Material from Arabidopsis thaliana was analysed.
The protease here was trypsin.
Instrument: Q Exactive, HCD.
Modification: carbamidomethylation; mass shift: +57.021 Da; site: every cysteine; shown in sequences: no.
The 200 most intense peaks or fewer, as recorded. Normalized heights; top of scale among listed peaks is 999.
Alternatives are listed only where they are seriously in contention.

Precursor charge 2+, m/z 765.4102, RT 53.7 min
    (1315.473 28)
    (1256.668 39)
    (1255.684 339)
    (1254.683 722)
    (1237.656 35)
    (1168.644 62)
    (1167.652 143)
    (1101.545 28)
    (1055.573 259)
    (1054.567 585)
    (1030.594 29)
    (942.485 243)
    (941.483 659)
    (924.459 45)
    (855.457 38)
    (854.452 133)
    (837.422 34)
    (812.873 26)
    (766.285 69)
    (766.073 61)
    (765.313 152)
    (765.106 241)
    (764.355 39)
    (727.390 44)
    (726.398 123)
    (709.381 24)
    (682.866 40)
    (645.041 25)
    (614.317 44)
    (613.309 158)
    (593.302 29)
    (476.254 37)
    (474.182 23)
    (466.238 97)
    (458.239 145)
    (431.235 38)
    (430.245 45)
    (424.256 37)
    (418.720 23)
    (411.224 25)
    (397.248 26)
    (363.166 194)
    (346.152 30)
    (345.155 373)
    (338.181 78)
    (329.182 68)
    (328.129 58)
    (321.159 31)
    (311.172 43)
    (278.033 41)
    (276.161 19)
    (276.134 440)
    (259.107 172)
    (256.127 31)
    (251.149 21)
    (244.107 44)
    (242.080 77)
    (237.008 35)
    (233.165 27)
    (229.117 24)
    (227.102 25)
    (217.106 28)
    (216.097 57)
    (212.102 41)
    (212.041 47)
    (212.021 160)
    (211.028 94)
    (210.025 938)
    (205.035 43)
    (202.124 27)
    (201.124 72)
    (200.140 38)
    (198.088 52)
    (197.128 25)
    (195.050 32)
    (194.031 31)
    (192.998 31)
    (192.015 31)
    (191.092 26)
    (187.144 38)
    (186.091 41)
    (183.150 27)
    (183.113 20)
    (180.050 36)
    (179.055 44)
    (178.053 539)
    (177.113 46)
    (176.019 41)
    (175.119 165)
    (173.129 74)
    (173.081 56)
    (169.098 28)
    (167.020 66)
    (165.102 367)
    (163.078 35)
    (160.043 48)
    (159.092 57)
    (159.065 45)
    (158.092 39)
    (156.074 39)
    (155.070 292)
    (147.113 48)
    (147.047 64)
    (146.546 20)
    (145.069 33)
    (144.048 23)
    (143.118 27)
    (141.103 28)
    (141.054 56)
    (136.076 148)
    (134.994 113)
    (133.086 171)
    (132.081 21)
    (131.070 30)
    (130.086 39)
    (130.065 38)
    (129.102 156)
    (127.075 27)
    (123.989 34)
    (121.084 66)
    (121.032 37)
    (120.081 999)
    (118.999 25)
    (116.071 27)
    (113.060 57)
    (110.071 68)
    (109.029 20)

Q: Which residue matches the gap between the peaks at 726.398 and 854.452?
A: Observed difference: 128.054. Matching residue: glutamine (Q). Residue mass: 128.059.

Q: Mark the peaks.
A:
175.119: y1 +R
338.181: y2 +Y
466.238: y3 +Q
613.309: y4 +F
726.398: y5 +L
854.452: y6 +Q
941.483: y7 +S
1054.567: y8 +I
1167.652: y9 +I
1254.683: y10 +S
276.134: b2 +FQ
363.166: b3 +S
476.254: b4 +I
158.092: y1-NH3
321.159: y2-NH3
837.422: y6-NH3
924.459: y7-NH3
1237.656: y10-NH3
682.866: y11-H2O(2+)
259.107: b2-NH3
345.155: b3-H2O
458.239: b4-H2O
173.129: internal SI-CO
183.113: internal SI-H2O
198.088: internal QS-H2O
201.124: internal SI
216.097: internal QS
311.172: internal QSI-H2O
329.182: internal QSI
120.081: imm F
136.076: imm Y
121.084: imm F isotope
202.124: internal SI isotope
614.317: y4 isotope
855.457: y6 isotope
942.485: y7 isotope
1055.573: y8 isotope
1255.684: y10 isotope

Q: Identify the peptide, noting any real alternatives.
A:
1) FQSIISQLFQYR (99%)

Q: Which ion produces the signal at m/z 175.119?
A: Assignment for m/z 175.119: y1, i.e. the last residue (R), charge 1+.

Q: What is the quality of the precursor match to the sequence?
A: Error +1.3 ppm vs. calculated m/z 765.4092.

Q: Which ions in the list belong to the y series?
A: y1, y2, y3, y4, y5, y6, y7, y8, y9 and y10.